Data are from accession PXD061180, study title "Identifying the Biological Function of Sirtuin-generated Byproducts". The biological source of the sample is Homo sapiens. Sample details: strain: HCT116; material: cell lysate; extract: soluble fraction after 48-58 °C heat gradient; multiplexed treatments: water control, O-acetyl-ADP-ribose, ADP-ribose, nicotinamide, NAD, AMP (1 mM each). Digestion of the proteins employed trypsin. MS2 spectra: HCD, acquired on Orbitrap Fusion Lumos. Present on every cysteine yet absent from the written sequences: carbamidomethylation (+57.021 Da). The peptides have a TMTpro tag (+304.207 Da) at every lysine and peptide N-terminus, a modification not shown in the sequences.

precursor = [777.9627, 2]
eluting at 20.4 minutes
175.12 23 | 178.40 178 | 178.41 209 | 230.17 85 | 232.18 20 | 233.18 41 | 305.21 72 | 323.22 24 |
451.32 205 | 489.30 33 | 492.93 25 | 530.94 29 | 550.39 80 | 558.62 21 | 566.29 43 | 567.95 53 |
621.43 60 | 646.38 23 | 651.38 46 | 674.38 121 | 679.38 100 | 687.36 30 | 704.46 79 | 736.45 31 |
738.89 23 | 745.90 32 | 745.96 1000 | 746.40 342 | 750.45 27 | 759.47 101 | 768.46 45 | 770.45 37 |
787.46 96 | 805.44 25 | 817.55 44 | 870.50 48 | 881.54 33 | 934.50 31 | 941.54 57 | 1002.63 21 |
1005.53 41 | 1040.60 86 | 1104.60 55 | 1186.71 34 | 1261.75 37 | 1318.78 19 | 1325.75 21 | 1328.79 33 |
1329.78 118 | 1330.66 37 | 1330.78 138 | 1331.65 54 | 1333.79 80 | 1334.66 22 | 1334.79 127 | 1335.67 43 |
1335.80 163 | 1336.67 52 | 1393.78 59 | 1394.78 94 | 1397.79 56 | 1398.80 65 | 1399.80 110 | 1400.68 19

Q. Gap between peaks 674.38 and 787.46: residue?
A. Measured gap 113.08 versus residue mass 113.08: a match to leucine or isoleucine (L/I).

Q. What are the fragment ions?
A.
451.32  y1
550.39  y2
621.43  y3
768.46  y4
881.54  y5
489.30  b2
674.38  b4
787.46  b5
934.50  b6
1005.53  b7
1104.60  b8
704.46  y4-64
750.45  y4-18
817.55  y5-64
1002.63  y7-64
870.50  b6-64
941.54  b7-64
1040.60  b8-64
646.38  a4
759.47  a5
745.96  precursor-64(2+)
305.21  whole tag

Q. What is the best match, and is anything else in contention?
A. PSGQIM(ox)AVK - 99%

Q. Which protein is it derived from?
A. Dual specificity mitogen-activated protein kinase kinase 4 (MAP2K4, P45985), residues 123 to 131; it is shared, with other genes numbering 1.

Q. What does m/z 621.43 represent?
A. It is y3 at m/z 621.43: the last 3 residues (AVK), charge 1+.